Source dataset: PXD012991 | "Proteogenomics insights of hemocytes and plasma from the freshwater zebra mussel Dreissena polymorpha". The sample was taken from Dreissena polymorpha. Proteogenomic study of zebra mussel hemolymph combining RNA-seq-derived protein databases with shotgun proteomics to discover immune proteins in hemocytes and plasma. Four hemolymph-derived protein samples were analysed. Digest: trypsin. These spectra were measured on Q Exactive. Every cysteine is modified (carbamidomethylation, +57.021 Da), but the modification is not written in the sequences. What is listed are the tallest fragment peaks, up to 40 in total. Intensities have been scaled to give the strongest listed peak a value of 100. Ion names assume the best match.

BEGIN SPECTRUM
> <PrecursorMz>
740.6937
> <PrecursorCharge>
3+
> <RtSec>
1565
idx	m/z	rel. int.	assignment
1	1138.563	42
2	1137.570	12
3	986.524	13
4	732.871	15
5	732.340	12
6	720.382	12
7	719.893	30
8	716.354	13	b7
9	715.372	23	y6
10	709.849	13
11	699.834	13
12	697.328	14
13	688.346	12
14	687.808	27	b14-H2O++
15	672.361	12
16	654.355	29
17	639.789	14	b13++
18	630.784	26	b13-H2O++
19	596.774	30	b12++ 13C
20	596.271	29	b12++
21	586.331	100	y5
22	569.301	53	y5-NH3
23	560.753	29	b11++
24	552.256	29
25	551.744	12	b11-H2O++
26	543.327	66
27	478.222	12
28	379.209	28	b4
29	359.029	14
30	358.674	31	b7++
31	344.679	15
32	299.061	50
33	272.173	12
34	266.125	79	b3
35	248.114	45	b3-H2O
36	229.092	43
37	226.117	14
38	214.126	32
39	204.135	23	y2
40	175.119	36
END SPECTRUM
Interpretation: GAHIEAHTSSEASNLEPNK(+43.01)GK (40%); alternatively another sequence or form (60%)
Observed mass: 2219.059 Da